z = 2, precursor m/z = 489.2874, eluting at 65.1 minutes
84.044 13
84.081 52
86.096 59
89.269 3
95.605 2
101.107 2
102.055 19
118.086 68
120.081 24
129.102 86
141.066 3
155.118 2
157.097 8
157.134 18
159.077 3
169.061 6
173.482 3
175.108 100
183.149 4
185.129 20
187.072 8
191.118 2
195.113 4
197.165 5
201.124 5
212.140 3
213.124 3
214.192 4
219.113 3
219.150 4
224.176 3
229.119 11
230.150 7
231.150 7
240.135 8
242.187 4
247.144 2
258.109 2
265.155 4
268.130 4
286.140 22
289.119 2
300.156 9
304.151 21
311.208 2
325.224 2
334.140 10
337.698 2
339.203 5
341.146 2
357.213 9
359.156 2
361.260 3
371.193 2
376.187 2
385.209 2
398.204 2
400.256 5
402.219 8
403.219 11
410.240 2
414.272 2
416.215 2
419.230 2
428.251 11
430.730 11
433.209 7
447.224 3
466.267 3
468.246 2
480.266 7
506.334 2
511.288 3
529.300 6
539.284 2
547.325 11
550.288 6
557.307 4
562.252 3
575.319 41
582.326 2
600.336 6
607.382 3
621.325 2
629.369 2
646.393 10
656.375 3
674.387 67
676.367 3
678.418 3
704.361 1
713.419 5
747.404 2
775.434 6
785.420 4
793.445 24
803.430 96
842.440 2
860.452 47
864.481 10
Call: IADATKIFV (99%)
Modifications: none | Theoretical neutral mass: 976.5593 Da | Error: +0.9 ppm | Share of listed intensity explained: 30% | Protein: DNA-directed RNA polymerase II subunit RPB2 (POLR2B, P30876) | Location: 561-569 | Observed mass: 976.560 Da
Ions assigned:
84.081,Imm-K-NH3
86.096,Imm-L/I
101.107,Imm-K
118.086,y(1)
120.081,Imm-F
157.134,a(2)
185.129,b(2)
247.144,y(2)-H2O
258.109,internal ADA
265.155,y(2)
300.156,b(3)
357.213,b(7)^2
359.156,internal ADAT
371.193,b(4)
414.272,internal ATKI
416.215,internal DATK
506.334,y(4)
582.326,b(6)-H2O
600.336,b(6)
607.382,y(5)
678.418,y(6)
713.419,b(7)
775.434,y(7)-H2O
793.445,y(7)
864.481,y(8)
Likely interfering peptide: KLDAFVEGV, 2+, precursor 489.27. Ions: y(2) 175.108, b(2) 242.187, y(3) 304.151, y(4) 403.219, b(4) 428.251, y(5) 550.288, b(5) 575.319, y(6) 621.325, b(6) 674.387, b(7) 803.430, b(8) 860.452

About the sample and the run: Taxonomy: Homo sapiens. Conditions of this sample: run type: fraction series; strain: SK-N-MC expressing HLA-A*02:01; material: cells; health: Ewing sarcoma; treatment: interferon gamma; dose: 100 IU/mL; time: 24 h; extract: HLA class I peptides (bb7.2 immunoprecipitation); fraction: 1. Protease: none. Instrument: Orbitrap Fusion; fragmentation: HCD.